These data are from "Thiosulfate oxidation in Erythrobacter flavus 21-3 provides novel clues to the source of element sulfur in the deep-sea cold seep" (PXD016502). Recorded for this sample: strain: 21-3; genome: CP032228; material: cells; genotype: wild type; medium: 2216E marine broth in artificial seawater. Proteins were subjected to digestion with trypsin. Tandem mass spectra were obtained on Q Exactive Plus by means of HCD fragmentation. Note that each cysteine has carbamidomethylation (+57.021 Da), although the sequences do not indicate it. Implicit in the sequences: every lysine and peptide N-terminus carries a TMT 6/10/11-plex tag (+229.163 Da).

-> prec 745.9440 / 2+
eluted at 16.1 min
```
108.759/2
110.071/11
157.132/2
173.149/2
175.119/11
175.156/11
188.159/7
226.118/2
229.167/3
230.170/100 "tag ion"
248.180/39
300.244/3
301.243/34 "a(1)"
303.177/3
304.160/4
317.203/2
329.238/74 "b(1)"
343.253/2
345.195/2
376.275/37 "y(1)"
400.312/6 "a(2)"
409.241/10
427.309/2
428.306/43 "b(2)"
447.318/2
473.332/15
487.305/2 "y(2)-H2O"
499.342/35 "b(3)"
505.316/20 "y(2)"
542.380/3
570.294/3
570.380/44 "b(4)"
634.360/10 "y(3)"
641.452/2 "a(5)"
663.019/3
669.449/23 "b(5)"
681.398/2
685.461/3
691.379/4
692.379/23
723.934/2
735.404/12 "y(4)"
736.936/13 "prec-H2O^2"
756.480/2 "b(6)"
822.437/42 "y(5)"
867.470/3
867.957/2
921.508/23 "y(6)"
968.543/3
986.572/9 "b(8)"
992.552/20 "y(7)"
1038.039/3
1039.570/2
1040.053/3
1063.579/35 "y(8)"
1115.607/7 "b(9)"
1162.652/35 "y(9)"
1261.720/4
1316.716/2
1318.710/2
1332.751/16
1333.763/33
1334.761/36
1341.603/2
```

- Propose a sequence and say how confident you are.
  VVAAVSTEEK
Confidence: 99%

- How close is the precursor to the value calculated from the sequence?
  Theoretical m/z 745.9452; mass error -1.5 ppm.

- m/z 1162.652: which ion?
  It is y(9) at m/z 1162.652: the last 9 residues (VAAVSTEEK), charge 1+.

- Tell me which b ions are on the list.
  b1, b2, b3, b4, b5, b6, b8 and b9.

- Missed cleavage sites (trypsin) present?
  No.